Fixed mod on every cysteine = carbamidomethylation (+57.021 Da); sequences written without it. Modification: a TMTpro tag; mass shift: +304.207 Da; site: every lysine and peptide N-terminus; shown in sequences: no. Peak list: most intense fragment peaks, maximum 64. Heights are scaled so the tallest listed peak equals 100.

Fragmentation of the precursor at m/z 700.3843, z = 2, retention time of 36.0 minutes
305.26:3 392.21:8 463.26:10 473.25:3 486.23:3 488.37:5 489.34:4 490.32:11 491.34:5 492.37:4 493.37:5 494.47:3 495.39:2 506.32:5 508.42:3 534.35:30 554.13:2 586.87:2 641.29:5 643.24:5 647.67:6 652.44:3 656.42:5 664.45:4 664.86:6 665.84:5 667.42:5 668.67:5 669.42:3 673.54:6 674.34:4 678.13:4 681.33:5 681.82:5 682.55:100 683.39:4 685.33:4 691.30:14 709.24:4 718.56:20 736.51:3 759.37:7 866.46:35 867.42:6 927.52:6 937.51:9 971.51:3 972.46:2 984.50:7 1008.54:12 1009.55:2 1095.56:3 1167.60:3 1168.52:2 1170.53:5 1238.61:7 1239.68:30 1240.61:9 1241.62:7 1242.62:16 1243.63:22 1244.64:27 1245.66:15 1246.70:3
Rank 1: SAAPAGPAGPSGR
Probability: 0.99
Share of listed intensity explained: 29%
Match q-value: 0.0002
Taxon: Streptomyces formicae
Peak assignments: 866.46 [y10]; 534.35 [b3]; 691.30 [prec-H2O(2+)]; 1008.54 [y12]; 463.26 [b2]; 937.51 [y11]; 392.21 [b1]; 984.50 [b9]; 759.37 [b6]; 867.42 [y10 isotope]; 927.52 [b8]; 506.32 [a3]; 641.29 [y7]; 681.33 [y8-NH3]; 473.25 [y5]; 1009.55 [y12 isotope]

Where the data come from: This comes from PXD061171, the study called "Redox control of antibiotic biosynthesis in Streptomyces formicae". Origin (species): Streptomyces formicae. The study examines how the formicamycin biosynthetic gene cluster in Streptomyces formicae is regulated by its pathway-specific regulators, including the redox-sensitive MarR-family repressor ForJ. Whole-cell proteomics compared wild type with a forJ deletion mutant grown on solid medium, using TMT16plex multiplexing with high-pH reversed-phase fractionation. Proteolytic enzyme: trypsin. These are CID spectra acquired on Orbitrap Eclipse. Fragment masses are of low resolution, good to about 0.5 m/z.